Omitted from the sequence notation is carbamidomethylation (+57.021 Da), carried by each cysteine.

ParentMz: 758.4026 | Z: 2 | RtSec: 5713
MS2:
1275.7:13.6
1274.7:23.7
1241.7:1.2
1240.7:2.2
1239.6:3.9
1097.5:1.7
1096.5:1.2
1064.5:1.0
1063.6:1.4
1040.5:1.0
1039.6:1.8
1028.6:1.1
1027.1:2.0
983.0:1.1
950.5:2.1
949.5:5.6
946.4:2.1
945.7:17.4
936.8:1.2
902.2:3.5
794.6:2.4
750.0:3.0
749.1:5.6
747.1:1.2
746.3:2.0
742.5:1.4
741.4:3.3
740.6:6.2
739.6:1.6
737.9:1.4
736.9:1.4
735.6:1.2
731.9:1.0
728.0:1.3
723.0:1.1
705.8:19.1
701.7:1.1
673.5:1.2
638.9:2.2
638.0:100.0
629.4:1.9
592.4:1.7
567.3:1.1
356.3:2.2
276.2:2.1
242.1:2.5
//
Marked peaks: 949.5 y8, 1274.7 y11, 638.0 y11^2, 1239.6 b11-NH3, 950.5 y8+i, 1240.7 b11-NH3+i, 1275.7 y11+i
Peptide matches:
1) IQPNNPNFMLSLK, 90%
PTMs: none | Explained intensity: 59% | Cleavages seen: 2 of 12 | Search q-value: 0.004 | Measured neutral mass: 1514.791 Da | Order taken from the database: I1-Q2, P3-N5, P6-K13

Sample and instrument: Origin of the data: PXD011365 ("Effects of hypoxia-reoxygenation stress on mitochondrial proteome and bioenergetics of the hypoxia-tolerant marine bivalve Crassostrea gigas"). The sample was taken from Magallana gigas. Sample conditions: material: gill mitochondria; extract: phosphoprotein-enriched mitochondrial proteins. Enzyme used for proteolysis: trypsin. Acquired with CID fragmentation. Fragment masses are of low resolution, good to about 0.5 m/z.